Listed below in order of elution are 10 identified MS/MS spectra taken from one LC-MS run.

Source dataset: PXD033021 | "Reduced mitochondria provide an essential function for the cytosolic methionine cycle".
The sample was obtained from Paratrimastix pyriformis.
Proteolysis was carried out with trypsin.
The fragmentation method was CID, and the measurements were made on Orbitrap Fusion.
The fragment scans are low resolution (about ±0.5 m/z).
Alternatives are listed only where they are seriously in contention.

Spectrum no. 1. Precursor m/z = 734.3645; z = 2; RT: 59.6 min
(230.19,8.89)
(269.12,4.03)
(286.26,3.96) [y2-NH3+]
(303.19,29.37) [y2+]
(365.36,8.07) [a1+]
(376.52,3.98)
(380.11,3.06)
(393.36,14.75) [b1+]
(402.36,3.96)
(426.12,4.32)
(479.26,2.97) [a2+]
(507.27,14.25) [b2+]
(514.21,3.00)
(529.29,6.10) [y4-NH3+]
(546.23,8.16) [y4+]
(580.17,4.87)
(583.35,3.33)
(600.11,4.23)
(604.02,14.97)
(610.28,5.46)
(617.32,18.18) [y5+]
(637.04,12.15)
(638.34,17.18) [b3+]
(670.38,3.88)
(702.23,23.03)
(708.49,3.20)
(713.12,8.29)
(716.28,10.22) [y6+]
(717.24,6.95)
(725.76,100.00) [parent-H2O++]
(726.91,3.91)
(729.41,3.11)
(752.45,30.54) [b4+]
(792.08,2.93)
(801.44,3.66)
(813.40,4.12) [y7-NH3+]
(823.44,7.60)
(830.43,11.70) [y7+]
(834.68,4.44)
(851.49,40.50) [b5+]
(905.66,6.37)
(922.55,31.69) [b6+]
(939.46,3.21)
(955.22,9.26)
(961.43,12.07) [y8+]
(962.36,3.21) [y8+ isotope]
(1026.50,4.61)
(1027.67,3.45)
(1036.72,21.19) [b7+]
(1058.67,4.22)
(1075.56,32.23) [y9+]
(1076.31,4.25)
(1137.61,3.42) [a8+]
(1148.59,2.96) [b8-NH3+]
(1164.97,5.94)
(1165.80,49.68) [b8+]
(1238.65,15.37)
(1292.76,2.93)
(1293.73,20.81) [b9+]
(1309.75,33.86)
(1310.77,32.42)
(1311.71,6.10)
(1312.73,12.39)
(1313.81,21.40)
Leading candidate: (+229.16)-YNMNVANQ(+0.98)QR
Match confidence: 0.98
Could also be: none
Backbone bonds with an ion: 9 of 9

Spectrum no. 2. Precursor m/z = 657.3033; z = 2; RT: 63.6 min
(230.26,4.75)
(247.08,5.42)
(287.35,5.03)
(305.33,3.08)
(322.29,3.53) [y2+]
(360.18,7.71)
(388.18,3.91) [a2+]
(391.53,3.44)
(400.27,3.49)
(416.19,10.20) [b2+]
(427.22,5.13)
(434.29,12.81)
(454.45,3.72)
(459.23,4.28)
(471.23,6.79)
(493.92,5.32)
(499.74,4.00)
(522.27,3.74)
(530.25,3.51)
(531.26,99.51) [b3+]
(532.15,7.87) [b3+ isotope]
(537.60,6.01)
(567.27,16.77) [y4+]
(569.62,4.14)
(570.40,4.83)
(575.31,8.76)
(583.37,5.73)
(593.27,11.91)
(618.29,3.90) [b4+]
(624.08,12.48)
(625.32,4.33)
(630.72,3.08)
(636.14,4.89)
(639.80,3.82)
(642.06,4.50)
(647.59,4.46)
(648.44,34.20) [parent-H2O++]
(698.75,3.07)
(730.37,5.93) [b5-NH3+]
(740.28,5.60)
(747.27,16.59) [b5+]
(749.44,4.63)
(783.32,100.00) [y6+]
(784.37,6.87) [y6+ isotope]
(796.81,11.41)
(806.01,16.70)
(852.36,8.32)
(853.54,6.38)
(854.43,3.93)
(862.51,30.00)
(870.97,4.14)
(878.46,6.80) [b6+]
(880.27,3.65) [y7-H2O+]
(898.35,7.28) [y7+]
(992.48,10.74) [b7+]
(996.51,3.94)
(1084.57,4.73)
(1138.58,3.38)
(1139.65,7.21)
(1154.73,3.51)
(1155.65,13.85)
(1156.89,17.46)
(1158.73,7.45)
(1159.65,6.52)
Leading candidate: (+229.16)-GEN(+0.98)SEMNFR
Match confidence: 0.99
Could also be: none
Backbone bonds with an ion: 6 of 8

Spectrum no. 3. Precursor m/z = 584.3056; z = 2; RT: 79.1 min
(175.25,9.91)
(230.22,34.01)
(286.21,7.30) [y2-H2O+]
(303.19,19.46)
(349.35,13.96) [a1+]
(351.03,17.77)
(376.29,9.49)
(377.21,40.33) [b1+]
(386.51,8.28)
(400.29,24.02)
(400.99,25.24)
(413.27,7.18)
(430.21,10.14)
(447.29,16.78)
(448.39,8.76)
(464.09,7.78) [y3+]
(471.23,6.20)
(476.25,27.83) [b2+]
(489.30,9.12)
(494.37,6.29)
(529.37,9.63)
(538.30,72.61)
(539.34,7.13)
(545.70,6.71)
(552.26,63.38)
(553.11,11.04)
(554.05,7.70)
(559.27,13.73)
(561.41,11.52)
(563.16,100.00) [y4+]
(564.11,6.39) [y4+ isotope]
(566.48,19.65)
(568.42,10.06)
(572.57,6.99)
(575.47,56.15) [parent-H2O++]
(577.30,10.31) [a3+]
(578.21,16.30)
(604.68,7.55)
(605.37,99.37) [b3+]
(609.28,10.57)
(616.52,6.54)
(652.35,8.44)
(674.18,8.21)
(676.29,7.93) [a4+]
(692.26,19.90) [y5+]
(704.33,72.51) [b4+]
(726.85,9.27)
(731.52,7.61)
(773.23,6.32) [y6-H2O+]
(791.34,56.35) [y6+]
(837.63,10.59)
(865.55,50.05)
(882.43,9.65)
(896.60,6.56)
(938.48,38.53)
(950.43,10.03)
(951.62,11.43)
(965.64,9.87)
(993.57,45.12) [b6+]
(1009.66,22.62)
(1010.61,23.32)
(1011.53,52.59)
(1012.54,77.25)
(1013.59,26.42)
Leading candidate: (+229.16)-FVEVC(+57.02)Q(+0.98)R
Match confidence: 0.98
Could also be: none
Backbone bonds with an ion: 5 of 6

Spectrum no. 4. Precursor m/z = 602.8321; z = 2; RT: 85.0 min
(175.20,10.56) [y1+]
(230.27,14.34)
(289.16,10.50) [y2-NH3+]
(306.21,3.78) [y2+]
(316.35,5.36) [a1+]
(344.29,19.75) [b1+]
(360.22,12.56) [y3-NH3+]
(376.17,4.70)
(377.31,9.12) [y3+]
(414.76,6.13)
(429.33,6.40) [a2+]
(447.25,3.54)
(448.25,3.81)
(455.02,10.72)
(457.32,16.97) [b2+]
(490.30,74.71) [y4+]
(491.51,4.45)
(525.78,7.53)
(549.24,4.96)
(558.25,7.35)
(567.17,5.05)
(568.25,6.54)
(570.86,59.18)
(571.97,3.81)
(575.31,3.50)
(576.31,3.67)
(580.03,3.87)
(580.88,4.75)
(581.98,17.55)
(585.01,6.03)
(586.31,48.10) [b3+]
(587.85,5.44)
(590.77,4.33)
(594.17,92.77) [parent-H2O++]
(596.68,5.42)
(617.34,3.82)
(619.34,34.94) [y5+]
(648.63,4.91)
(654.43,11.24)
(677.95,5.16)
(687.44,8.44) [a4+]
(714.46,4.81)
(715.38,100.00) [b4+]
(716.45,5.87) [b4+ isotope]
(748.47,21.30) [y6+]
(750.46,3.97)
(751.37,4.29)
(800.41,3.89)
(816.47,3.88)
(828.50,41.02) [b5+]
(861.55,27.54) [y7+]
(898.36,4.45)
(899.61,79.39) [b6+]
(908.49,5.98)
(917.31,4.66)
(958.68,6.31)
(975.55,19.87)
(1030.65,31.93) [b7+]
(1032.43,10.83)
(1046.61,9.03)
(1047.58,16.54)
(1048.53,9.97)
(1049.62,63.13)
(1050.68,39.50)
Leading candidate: (+229.16)-NLEEIAMR
Match confidence: 0.99
Could also be: none
Backbone bonds with an ion: 7 of 7

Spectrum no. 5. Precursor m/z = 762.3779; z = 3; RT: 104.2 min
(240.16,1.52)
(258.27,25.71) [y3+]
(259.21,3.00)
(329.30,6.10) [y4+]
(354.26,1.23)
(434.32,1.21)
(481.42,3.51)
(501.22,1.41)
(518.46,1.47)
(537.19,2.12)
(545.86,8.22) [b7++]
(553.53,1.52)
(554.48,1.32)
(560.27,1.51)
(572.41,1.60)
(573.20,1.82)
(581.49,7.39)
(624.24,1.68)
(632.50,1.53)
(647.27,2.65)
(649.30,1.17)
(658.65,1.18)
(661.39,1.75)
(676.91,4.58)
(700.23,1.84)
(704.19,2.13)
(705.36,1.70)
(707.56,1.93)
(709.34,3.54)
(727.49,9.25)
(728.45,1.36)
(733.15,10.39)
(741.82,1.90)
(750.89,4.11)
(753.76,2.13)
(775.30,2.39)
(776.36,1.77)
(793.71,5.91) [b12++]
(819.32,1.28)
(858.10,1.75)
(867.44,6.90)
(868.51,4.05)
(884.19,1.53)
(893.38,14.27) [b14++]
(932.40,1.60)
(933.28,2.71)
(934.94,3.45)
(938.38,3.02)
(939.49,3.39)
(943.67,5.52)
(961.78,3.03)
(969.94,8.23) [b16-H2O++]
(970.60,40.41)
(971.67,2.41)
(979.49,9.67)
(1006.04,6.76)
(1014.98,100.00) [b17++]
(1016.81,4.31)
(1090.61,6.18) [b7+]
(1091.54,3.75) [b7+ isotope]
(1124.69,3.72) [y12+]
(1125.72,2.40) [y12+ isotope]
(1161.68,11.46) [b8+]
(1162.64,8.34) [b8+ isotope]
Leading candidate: (+229.16)-QMATNWEAPQQAQATAAPAA
Match confidence: 0.90
Could also be: none
Backbone bonds with an ion: 6 of 19

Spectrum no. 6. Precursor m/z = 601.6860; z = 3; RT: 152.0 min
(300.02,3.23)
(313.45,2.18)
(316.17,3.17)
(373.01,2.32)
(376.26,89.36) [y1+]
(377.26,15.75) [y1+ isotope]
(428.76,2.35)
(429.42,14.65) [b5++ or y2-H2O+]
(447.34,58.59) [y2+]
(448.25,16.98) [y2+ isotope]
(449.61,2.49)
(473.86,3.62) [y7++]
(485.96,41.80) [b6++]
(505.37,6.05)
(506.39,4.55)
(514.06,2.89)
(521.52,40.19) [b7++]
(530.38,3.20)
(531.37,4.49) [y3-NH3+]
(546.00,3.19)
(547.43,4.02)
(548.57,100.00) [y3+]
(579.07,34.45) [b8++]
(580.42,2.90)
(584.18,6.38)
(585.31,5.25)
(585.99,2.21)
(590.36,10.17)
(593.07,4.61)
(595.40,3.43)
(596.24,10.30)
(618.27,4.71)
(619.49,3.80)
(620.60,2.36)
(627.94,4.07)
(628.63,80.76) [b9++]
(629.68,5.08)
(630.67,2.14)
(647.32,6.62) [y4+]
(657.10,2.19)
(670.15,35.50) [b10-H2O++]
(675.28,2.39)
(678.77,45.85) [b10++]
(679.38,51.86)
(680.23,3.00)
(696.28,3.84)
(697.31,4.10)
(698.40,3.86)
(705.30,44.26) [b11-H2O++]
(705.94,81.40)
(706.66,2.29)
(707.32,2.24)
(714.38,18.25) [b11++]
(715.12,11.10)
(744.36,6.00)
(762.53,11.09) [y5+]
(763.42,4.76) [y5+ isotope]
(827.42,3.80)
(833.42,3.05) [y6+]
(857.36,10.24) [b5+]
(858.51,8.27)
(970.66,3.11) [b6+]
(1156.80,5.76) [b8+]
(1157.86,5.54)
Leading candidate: (+229.16)-AWEQILAN(+0.98)VTAK(+229.16)
Match confidence: 0.99
Could also be: none
Backbone bonds with an ion: 7 of 11

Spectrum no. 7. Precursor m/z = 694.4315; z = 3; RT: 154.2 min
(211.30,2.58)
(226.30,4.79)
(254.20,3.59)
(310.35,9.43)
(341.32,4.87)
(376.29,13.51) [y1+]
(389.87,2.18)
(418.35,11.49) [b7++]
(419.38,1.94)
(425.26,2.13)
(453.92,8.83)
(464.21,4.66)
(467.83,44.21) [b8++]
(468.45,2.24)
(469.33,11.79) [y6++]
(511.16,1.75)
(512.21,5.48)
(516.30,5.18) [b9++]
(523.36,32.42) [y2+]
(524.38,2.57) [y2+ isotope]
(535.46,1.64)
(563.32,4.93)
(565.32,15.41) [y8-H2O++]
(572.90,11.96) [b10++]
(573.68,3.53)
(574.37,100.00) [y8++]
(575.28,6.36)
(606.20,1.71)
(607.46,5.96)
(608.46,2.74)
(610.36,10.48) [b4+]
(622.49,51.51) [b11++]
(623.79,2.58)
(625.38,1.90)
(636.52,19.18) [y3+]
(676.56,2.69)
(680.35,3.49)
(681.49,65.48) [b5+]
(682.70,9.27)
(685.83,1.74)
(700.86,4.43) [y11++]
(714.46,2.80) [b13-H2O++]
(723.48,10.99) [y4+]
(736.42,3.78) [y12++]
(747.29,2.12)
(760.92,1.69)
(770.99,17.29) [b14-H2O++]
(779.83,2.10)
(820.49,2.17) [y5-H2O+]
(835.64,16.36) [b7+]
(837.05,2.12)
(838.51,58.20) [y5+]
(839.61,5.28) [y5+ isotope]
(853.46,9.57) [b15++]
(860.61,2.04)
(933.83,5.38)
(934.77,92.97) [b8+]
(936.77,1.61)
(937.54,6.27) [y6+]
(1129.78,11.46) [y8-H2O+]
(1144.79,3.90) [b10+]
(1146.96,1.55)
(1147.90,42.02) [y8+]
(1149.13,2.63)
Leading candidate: (+229.16)-APLVAPGVPLVN(+0.98)SLFK(+229.16)
Match confidence: 0.99
Could also be: none
Backbone bonds with an ion: 11 of 15

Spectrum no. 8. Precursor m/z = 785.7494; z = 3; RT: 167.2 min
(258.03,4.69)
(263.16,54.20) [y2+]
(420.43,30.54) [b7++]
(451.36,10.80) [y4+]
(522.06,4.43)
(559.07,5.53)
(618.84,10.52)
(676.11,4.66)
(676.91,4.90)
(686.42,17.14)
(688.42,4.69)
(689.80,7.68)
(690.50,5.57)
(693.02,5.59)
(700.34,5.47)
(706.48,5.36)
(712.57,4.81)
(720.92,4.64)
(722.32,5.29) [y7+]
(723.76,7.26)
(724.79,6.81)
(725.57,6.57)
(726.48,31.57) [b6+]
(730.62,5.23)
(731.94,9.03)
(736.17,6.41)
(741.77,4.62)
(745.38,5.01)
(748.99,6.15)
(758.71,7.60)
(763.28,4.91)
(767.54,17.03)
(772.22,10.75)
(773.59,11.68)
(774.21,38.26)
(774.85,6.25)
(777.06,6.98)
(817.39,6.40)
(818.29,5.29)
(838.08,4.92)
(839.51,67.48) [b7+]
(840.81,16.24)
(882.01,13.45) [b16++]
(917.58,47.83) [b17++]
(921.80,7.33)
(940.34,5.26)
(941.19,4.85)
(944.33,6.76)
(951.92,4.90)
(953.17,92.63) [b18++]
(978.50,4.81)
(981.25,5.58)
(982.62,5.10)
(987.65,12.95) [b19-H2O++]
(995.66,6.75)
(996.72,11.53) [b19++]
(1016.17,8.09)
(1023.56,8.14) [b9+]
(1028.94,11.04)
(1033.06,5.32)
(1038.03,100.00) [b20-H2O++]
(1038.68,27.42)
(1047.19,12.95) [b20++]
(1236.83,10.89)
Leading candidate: (+229.16)-AGEAPALPSPSLELAEAASTPF
Match confidence: 0.90
Could also be: none
Backbone bonds with an ion: 9 of 21

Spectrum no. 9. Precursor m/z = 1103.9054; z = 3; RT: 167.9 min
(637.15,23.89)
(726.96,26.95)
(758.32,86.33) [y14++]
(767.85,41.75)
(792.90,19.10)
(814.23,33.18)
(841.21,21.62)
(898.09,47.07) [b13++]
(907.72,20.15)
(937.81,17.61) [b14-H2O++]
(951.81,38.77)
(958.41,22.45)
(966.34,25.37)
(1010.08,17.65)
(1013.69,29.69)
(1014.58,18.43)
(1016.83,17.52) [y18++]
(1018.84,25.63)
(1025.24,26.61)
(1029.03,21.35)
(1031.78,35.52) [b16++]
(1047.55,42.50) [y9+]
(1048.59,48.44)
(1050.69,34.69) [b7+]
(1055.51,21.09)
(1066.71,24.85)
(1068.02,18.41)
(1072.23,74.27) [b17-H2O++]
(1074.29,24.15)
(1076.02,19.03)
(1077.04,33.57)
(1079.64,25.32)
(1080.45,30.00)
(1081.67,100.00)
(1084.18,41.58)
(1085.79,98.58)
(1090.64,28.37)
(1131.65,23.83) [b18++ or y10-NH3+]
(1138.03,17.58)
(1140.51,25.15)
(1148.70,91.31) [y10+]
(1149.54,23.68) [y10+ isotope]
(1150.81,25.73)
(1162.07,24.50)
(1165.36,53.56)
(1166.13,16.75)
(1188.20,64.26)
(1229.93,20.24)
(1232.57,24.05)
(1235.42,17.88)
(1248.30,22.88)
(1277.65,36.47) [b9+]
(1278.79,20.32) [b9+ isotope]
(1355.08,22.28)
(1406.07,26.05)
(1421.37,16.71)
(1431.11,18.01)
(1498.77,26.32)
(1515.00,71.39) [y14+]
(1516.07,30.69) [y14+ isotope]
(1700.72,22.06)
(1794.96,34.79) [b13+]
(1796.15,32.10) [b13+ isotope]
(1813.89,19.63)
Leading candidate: (+229.16)-EETLTSC(+57.02)NIQEM(+15.99)LPGLVTPLSLSVFER via the M+1 peak
Match confidence: 0.90
Could also be: none
Backbone bonds with an ion: 6 of 26

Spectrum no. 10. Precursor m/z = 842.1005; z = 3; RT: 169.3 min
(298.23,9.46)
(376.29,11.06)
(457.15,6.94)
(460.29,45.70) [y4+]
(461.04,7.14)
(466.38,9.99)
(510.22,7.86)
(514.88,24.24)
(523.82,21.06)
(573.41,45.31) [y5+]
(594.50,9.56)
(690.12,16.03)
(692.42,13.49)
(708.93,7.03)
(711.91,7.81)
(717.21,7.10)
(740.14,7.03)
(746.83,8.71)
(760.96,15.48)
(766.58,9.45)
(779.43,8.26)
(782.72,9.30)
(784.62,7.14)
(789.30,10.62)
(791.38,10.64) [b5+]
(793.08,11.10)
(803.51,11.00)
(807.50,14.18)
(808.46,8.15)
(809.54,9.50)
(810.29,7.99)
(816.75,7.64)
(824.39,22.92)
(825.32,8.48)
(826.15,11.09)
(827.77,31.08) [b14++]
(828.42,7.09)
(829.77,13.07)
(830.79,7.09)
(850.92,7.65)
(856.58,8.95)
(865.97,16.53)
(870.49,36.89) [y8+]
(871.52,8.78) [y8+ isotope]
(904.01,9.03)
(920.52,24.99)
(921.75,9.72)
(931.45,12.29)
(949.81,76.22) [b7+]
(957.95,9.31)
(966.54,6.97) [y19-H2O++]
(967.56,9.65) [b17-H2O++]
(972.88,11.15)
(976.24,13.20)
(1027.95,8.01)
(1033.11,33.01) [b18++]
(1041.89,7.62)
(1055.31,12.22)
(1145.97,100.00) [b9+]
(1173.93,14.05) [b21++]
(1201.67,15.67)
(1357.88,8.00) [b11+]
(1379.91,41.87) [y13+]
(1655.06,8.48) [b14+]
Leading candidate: (+229.16)-VVFTDASPVPDPEAPAELPLAC(+57.02)
Match confidence: 0.90
Could also be: none
Backbone bonds with an ion: 8 of 21